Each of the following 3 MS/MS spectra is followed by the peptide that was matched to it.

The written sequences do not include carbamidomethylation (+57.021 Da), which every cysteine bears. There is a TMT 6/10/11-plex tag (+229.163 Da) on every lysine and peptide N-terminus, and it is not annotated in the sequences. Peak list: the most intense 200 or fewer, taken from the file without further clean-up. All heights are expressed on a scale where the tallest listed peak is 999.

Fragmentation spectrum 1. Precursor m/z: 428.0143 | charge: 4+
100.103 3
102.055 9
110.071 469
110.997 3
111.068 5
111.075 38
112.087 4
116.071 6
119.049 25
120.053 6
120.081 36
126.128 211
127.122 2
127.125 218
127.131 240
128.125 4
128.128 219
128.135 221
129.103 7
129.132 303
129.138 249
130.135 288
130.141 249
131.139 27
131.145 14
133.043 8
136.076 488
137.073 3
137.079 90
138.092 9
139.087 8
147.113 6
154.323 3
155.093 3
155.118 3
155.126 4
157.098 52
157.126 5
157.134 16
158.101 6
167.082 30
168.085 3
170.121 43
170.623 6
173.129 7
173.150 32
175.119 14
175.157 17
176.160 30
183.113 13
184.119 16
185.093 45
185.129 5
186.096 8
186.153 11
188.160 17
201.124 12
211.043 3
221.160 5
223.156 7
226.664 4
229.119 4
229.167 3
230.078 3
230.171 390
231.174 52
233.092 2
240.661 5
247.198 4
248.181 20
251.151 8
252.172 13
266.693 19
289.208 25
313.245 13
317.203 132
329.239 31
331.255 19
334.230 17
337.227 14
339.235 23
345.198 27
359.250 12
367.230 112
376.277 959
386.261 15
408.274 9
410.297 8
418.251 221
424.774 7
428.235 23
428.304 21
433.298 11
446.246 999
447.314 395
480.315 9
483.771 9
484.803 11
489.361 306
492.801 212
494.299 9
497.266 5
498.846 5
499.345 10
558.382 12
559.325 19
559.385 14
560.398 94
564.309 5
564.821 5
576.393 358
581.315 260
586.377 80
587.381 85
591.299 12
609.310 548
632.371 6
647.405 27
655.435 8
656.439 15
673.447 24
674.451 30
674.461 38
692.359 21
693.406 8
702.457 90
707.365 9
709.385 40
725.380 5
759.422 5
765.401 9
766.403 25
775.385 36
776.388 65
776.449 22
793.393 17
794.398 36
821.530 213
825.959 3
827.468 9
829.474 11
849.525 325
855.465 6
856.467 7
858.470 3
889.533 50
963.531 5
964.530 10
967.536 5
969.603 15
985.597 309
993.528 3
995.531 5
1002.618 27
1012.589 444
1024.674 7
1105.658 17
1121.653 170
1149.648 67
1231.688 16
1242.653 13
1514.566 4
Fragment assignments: {"376.28": "y_1+ +K", "447.31": "y_2+ +A", "560.40": "y_3+ +L", "345.20": "b_1+ +D", "702.46": "b_2+ +K", "849.53": "b_3+ +F", "1012.59": "b_4+ +Y", "1149.65": "b_5+ +H", "359.25": "y_1-NH3+", "317.20": "a_1+", "674.46": "a_2+", "821.53": "a_3+", "1121.65": "a_5+", "157.13": "int(LA-CO)", "185.13": "int(LA)", "223.16": "int(HL-CO)", "251.15": "int(HL)", "110.07": "H immonium", "120.08": "F immonium", "136.08": "Y immonium", "230.17": "whole tag", "126.13": "tag reporter", "127.12": "tag reporter", "127.13": "tag reporter", "127.13": "tag reporter", "128.13": "tag reporter", "128.13": "tag reporter", "128.14": "tag reporter", "129.13": "tag reporter", "129.14": "tag reporter", "130.14": "tag reporter", "130.14": "tag reporter", "131.14": "tag reporter", "131.15": "tag reporter", "111.08": "H immonium M+1", "137.08": "Y immonium M+1", "231.17": "whole tag M+1"}
Candidate peptides:
1. DKFYHLAK 99%

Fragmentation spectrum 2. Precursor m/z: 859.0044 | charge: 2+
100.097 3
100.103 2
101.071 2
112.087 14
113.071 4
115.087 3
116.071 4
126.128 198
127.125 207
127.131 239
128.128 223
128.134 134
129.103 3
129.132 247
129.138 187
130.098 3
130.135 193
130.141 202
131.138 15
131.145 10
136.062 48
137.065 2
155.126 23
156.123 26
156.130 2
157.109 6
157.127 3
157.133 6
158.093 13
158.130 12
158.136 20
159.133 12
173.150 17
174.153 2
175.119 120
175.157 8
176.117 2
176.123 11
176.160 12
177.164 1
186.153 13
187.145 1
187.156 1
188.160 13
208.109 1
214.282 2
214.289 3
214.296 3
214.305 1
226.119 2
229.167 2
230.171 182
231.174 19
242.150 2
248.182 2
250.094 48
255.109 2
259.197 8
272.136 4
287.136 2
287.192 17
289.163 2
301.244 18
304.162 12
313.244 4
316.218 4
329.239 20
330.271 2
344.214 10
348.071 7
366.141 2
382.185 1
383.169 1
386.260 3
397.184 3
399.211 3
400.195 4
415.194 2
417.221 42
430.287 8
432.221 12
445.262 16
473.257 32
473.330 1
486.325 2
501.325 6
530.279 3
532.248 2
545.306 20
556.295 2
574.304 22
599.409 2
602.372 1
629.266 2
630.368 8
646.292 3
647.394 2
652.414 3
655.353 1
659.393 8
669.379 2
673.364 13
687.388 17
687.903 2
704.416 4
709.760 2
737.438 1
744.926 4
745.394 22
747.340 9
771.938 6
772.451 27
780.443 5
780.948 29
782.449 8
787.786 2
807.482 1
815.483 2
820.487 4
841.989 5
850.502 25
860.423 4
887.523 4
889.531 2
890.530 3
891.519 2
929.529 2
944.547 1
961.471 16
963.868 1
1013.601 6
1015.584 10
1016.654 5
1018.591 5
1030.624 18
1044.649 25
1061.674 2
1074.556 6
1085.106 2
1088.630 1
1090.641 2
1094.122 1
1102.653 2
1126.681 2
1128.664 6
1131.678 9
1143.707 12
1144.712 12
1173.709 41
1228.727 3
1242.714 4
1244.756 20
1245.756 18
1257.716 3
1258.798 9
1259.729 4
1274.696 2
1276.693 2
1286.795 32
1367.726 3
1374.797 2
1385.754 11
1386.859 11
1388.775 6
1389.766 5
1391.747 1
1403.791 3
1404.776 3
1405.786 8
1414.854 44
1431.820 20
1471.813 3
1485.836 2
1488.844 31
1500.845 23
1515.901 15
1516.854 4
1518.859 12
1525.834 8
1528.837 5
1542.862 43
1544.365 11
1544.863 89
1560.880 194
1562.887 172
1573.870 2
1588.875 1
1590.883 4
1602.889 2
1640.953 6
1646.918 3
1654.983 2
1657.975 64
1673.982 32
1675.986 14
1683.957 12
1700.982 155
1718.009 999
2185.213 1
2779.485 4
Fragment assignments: {"175.12": "y_1+ +R", "304.16": "y_2+ +E", "432.22": "y_3+ +Q", "545.31": "y_4+ +L", "673.36": "y_5+ +Q", "1030.62": "y_6+ +K", "1143.71": "y_7+ +I", "1244.76": "y_8+ +T", "287.19": "b_1+ +G", "344.21": "b_2+ +G", "473.26": "b_3+ +E", "574.30": "b_4+ +T", "687.39": "b_5+ +I", "1044.65": "b_6+ +K", "157.11": "y_1-H2O+", "158.09": "y_1-NH3+", "287.14": "y_2-NH3+", "415.19": "y_3-NH3+", "655.35": "y_5-H2O+", "1013.60": "y_6-NH3+", "1126.68": "y_7-NH3+", "556.30": "b_4-H2O+", "669.38": "b_5-H2O+", "259.20": "a_1+", "316.22": "a_2+", "445.26": "a_3+", "659.39": "a_5+", "1016.65": "a_6+", "101.07": "Q immonium", "112.09": "R-NH3 immonium", "230.17": "whole tag", "126.13": "tag reporter", "127.13": "tag reporter", "127.13": "tag reporter", "128.13": "tag reporter", "128.13": "tag reporter", "129.13": "tag reporter", "129.14": "tag reporter", "130.14": "tag reporter", "130.14": "tag reporter", "131.14": "tag reporter", "131.15": "tag reporter", "176.12": "y_1+ M+1", "231.17": "whole tag M+1", "1144.71": "y_7+ M+1", "1245.76": "y_8+ M+1"}
Candidate peptides:
1. GGETIKQLQER 90%

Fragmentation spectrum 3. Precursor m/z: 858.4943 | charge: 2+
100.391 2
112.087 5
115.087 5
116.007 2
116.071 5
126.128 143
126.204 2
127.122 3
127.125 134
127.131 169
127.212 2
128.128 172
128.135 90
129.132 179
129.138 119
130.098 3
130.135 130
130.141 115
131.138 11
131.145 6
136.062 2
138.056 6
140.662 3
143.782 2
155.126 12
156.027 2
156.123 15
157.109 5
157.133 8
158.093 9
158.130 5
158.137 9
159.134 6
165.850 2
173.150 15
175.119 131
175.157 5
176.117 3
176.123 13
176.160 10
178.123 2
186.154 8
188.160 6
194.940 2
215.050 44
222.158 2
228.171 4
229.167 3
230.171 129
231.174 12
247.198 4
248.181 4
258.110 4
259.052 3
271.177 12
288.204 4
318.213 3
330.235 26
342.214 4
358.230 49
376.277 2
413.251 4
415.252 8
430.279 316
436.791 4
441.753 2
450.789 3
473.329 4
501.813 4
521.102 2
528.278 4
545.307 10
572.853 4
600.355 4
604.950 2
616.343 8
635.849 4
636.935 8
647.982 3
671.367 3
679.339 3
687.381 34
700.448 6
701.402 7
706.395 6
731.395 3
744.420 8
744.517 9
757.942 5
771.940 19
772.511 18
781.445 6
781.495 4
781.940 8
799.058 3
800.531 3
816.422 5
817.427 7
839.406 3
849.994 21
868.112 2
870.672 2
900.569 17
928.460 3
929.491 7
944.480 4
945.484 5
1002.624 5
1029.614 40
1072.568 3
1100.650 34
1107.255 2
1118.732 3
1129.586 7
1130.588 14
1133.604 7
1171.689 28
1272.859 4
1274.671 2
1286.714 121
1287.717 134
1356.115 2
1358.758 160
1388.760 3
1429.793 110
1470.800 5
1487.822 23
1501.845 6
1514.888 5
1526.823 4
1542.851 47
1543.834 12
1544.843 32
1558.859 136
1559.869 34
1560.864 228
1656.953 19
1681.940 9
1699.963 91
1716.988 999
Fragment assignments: {"175.12": "y_1+ +R", "288.20": "y_2+ +L", "430.28": "y_4+ +AA", "545.31": "y_5+ +D", "616.34": "y_6+ +A", "687.38": "y_7+ +A", "816.42": "y_8+ +E", "944.48": "y_9+ +Q", "1358.76": "y_11+ +GK", "358.23": "b_1+ +Q", "415.25": "b_2+ +G", "772.51": "b_3+ +K", "900.57": "b_4+ +Q", "1029.61": "b_5+ +E", "1100.65": "b_6+ +A", "1171.69": "b_7+ +A", "1286.71": "b_8+ +D", "157.11": "y_1-H2O+", "158.09": "y_1-NH3+", "271.18": "y_2-NH3+", "342.21": "y_3-NH3+", "413.25": "y_4-NH3+", "528.28": "y_5-NH3+", "671.37": "y_11-NH3++", "330.24": "a_1+", "744.52": "a_3+", "258.11": "int(AAD)", "112.09": "R-NH3 immonium", "230.17": "whole tag", "126.13": "tag reporter", "127.12": "tag reporter", "127.13": "tag reporter", "127.13": "tag reporter", "128.13": "tag reporter", "128.14": "tag reporter", "129.13": "tag reporter", "129.14": "tag reporter", "130.14": "tag reporter", "130.14": "tag reporter", "131.14": "tag reporter", "131.15": "tag reporter", "176.12": "y_1+ M+1", "231.17": "whole tag M+1", "1287.72": "b_8+ M+1"}
Candidate peptides:
1. QGKQEAADAALR 99%

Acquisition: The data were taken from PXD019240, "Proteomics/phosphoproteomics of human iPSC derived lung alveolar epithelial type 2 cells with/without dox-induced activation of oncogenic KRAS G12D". This one is from Homo sapiens. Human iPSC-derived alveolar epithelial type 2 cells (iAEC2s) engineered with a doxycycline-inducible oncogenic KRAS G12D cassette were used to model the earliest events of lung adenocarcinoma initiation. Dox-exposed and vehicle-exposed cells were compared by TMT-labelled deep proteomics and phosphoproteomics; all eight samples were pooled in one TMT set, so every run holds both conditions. The digestion used trypsin. Acquisition instrument: Q Exactive HF-X. Where isotope peaks gave a fragment's charge, it was converted to its singly charged m/z.